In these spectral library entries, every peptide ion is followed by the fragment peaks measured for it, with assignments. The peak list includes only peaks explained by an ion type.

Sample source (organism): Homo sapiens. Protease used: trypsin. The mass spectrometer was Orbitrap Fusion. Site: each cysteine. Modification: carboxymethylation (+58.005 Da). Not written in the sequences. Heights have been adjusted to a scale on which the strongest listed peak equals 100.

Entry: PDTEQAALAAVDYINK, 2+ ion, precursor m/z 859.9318
147.111/9 y1+
213.086/54 b2+
244.127/11 y2-NH3+
261.155/57 y2+
296.125/15 b3-H2O+
314.134/37 b3+
374.241/32 y3+
415.180/17 a4+
425.167/38 b4-H2O+
438.239/13 y8-H2O++
443.177/62 b4+
537.303/34 y4+
571.234/40 b5+
624.263/23 b6-H2O+
642.274/34 b6+
652.329/42 y5+
713.307/47 b7+
751.395/32 y6+
822.432/68 y7+
826.390/39 b8+
850.921/15 parent-H2O++
851.428/27 parent-H2O++ isotope
893.470/93 y8+
897.423/33 b9+
968.465/31 b10+
1006.557/88 y9+
1077.592/100 y10+
1148.621/82 y11+
1182.561/24 b12+
1259.657/24 y12-NH3+
1276.687/44 y12+
1405.731/20 y13+
Reliability: 99%